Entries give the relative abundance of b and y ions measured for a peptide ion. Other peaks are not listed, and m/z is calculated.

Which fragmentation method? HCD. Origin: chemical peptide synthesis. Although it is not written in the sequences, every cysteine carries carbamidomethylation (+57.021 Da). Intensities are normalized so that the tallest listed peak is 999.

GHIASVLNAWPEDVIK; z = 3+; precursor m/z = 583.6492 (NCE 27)
'147.113': 20 <y1> / '195.088': 40 <b2>
'260.197': 10 <y2> / '308.172': 40 <b3>
'339.700': 40 <b7 2+> / '350.697': 160 <y6 2+>
'359.265': 20 <y3> / '379.209': 30 <b4>
'396.722': 90 <b8 2+> / '432.240': 100 <b9 2+>
'443.737': 50 <y7 2+> / '466.241': 20 <b5>
'474.292': 30 <y4> / '525.280': 20 <b10 2+>
'565.309': 140 <b6> / '603.335': 20 <y5>
'678.393': 130 <b7> / '700.388': 999 <y6>
'792.436': 110 <b8> / '846.459': 30 <y15 2+>
'863.473': 350 <b9> / '886.467': 160 <y7>
'957.504': 50 <y8> / '1049.553': 20 <b10>
'1071.547': 40 <y9>

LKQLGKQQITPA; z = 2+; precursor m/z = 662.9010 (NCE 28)
'187.108': 999 <y2> / '242.186': 140 <b2>
'288.155': 230 <y3> / '370.245': 90 <b3>
'462.785': 20 <b8 2+> / '483.329': 70 <b4>
'519.327': 60 <b9 2+> / '540.350': 20 <b5>
'569.851': 350 <b10 2+> / '606.359': 50 <y11 2+>
'618.377': 40 <b11 2+> / '657.357': 20 <y6>
'668.445': 30 <b6> / '785.452': 10 <y7>
'842.473': 80 <y8> / '924.562': 40 <b8>
'955.557': 60 <y9> / '1037.647': 150 <b9>
'1083.616': 70 <y10> / '1138.694': 440 <b10>

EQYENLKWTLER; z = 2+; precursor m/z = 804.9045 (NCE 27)
'175.119': 270 <y1> / '258.108': 420 <b2>
'304.162': 120 <y2> / '417.246': 160 <y3>
'421.172': 120 <b3> / '518.293': 490 <y4>
'530.301': 110 <y8 2+> / '550.214': 70 <b4>
'594.822': 130 <y9 2+> / '664.257': 80 <b5>
'676.354': 819 <y10 2+> / '704.373': 999 <y5>
'740.383': 290 <y11 2+> / '777.341': 180 <b6>
'832.468': 759 <y6> / '905.436': 30 <b7>
'945.552': 280 <y7> / '1059.595': 440 <y8>
'1091.516': 90 <b8> / '1188.637': 370 <y9>
'1192.563': 40 <b9> / '1305.647': 20 <b10>
'1351.700': 519 <y10> / '1434.690': 40 <b11>

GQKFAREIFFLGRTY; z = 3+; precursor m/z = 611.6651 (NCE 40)
'182.081': 190 <y1> / '186.087': 390 <b2>
'283.129': 300 <y2> / '305.171': 20 <y5 2+>
'314.182': 20 <b3> / '344.698': 70 <b6 2+>
'409.219': 130 <b7 2+> / '439.230': 60 <y3>
'465.761': 50 <b8 2+> / '496.251': 809 <y4>
'539.296': 30 <b9 2+> / '609.336': 819 <y5>
'651.354': 70 <y10 2+> / '686.872': 380 <y11 2+>
'688.389': 40 <b6> / '756.404': 739 <y6>
'760.406': 999 <y12 2+> / '817.432': 140 <b7>
'824.454': 769 <y13 2+> / '903.472': 470 <y7>
'930.516': 50 <b8> / '1016.556': 120 <y8>
'1077.584': 50 <b9> / '1145.599': 110 <y9>
'1224.652': 10 <b10>